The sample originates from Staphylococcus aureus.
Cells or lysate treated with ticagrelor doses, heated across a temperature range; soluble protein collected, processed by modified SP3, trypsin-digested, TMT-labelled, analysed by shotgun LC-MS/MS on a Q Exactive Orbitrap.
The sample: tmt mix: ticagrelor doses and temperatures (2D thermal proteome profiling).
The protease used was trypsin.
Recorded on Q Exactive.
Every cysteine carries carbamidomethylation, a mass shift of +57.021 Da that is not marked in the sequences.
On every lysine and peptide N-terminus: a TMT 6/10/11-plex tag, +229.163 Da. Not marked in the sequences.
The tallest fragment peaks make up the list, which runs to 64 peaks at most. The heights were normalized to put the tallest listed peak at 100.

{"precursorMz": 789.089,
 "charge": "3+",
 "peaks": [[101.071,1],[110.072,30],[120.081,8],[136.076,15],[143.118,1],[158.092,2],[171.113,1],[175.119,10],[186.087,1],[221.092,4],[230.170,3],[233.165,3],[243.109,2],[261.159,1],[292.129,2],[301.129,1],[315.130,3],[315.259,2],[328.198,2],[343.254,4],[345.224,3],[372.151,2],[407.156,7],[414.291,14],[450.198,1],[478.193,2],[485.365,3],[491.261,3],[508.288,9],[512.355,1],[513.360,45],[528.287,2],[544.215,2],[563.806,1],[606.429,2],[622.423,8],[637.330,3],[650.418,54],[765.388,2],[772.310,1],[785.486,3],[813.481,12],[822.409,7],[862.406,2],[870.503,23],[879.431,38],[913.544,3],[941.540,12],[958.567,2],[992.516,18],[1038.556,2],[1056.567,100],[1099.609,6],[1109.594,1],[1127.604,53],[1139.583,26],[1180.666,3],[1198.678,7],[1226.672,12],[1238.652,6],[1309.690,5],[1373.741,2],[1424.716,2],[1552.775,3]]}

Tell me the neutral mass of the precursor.
Take the m/z, subtract 1.00728, multiply what remains by 3, and you get 2364.245 Da.

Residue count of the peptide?
Residue count: 20.

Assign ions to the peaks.
1056.57 is b8; 650.42 is b4; 1127.60 is b9; 513.36 is b3; 879.43 is y8; 110.07 is Imm-H; 1139.58 is y10; 870.50 is b6; 992.52 is y9; 136.08 is Imm-Y; 414.29 is b2; 813.48 is b5; 941.54 is b7; 1226.67 is b10; 175.12 is y1; 508.29 is y4; 622.42 is a4; 120.08 is Imm-F; 407.16 is internal YGAD; 822.41 is y7; 1198.68 is a10; 1099.61 is a9; 1238.65 is y11; 1309.69 is y12; 221.09 is internal YG; 343.25 is b1; 485.37 is a3; 230.17 is cleaved tag; 233.17 is internal FL-28; 315.13 is internal GQE; 345.22 is y3; 491.26 is y4-17; 637.33 is y5; 1552.78 is y15; 785.49 is a5; 913.54 is a7; 1424.72 is y13; 292.13 is internal YGA; 862.41 is y8-17; 478.19 is internal GQEY; 372.15 is internal GGQE; 158.09 is y1-17; 243.11 is internal GGQ; 765.39 is y6; 328.20 is y3-17; 315.26 is a1; 1373.74 is b11; 1038.56 is b8-18; 171.11 is internal AV; 101.07 is Imm-Q; 301.13 is internal HY; 1109.59 is b9-18; 143.12 is internal AV-28; 261.16 is internal FL; 186.09 is internal GQ

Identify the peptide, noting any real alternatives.
IAVHYGADAVFLGGQEYGLR
Match confidence: 0.99
Alternative assignments: n/a

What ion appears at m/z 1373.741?
Identity of m/z 1373.741: b11 - the first 11 residues (IAVHYGADAVF), charge 1+.

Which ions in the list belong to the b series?
b1, b2, b3, b4, b5, b6, b7, b8, b9, b10 and b11.

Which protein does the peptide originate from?
U32 family peptidase (G0X02_09340, A0A6G4IW88), residues 32 to 51; it is shared, with other genes numbering 3.